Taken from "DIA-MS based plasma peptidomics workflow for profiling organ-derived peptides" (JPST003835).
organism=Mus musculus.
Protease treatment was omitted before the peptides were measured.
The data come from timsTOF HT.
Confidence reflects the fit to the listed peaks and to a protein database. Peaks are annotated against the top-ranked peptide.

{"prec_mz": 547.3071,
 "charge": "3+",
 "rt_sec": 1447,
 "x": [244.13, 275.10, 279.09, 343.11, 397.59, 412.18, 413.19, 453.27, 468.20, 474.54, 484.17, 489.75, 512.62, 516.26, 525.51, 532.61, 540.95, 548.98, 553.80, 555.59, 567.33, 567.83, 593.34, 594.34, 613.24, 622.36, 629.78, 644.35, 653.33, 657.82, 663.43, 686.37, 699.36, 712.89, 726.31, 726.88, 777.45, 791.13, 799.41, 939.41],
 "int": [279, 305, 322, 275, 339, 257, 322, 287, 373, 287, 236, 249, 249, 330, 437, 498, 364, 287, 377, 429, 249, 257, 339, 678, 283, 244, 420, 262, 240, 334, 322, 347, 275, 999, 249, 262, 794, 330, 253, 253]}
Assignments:
- y7+, 777.45
- y8++ +K, 453.27
- y10++ +LD, 567.33
- y12++ +YQ, 712.89
- b8++, 489.75
- y11-H2O++, 622.36
- y10++ M+1, 567.83
Candidate sequences:
- SKYQLDKDGVVLFK	high
Chemical formula: C76H122N18O22
Theoretical neutral mass: 1638.8981 Da
Precursor mass error: +0.8 ppm
Backbone bonds with an ion: 5 of 13
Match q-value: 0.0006
Protein match: Protein disulfide-isomerase (P4hb, P09103)
Residues: 196-209
Measured neutral mass: 1638.899 Da